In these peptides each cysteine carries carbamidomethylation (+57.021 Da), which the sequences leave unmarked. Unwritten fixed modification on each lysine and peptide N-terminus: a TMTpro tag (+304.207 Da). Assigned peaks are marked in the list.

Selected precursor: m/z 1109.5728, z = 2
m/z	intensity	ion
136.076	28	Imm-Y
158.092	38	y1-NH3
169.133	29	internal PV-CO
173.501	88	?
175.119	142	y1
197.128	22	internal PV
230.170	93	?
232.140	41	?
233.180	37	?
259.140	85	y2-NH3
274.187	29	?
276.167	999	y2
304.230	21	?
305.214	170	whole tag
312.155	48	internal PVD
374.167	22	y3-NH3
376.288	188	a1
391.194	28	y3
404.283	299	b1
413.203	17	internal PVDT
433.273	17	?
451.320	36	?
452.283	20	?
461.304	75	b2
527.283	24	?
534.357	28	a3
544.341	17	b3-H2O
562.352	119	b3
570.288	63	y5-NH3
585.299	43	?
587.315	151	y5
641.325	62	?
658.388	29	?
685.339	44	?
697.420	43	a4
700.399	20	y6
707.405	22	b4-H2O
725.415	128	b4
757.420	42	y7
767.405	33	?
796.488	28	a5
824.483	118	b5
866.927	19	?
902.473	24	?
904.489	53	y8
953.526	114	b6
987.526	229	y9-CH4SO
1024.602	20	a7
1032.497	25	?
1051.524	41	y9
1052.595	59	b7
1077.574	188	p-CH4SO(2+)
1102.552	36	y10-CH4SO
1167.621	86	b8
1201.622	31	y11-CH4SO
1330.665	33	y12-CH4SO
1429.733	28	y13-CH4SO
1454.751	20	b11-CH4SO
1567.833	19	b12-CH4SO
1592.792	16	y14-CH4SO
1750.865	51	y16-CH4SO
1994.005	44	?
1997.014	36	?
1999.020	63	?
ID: VGTYVEVDM[Oxidation]FGLPVDTR [99%]
Calculated mass: 2217.1312 Da
Intensity explained: 83%
Bonds covered: 15 of 16
Organism: Rattus norvegicus

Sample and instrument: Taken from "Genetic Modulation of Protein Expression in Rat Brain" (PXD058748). The biological source of the sample is Rattus norvegicus. Recorded for this sample: material: whole brain. enzyme=trypsin. Recorded with HCD fragmentation (instrument: Orbitrap Fusion).